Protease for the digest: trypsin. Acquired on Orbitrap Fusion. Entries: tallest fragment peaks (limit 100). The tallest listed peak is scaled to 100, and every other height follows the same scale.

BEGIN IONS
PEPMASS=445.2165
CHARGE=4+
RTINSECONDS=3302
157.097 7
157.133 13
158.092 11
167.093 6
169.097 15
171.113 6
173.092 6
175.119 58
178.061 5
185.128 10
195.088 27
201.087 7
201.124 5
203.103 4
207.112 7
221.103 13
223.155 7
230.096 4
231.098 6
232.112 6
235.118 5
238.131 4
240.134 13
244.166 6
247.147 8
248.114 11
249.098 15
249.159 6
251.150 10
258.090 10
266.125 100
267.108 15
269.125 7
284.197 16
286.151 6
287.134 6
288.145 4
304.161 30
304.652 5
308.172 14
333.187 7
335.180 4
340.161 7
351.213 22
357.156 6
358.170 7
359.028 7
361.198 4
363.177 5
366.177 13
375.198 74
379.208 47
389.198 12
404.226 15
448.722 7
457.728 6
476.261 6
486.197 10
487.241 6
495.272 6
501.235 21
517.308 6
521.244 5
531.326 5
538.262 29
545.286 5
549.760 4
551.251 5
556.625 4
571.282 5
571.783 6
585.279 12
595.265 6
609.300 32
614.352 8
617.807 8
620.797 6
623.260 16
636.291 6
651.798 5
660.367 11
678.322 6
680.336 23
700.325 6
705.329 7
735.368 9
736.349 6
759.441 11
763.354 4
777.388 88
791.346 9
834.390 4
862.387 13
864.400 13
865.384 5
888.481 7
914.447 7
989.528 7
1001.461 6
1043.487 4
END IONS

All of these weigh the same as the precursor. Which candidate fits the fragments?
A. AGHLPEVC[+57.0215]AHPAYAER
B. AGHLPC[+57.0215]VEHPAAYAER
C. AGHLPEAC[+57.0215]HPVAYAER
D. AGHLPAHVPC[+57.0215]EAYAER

Which one? B, AGHLPC[+57.0215]VEHPAAYAER. Matched b and y ions per candidate: 16 for A, 24 for B, 12 for C and 12 for D.

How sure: confident
Annotated peaks:
266.13	b3
777.39	y7
375.20	y3
175.12	y1
379.21	b4
609.30	y5
304.16	y2
538.26	y4
195.09	int(GH)
680.34	y6
351.21	a4
501.24	b9^2
623.26	int(PC[+57.0215]VEH)
267.11	int(EH)
249.10	int(EH-18)
169.10	int(PA)
308.17	int(GHL)
240.13	int(PAA)
864.40	b8
366.18	int(VEH)
585.28	b11^2
389.20	y7^2
248.11	b3-18
158.09	y1-17
251.15	int(HL)
258.09	int(PC[+57.0215])
358.17	y3-17
914.45	y8
448.72	y8-18^2
223.16	int(HL-28)
201.09	int(AE)
357.16	int(PC[+57.0215]V)
457.73	y8^2
476.26	b5
620.80	b12^2
1001.46	b9
287.13	y2-17
167.09	int(GH-28)
700.33	y12^2
286.15	y2-18
571.78	y10^2
636.29	b6
173.09	int(AE-28)
235.12	int(HP)
651.80	y11^2
549.76	b10^2
1043.49	y9
230.10	int(PC[+57.0215]-28)
238.13	a3
361.20	b4-18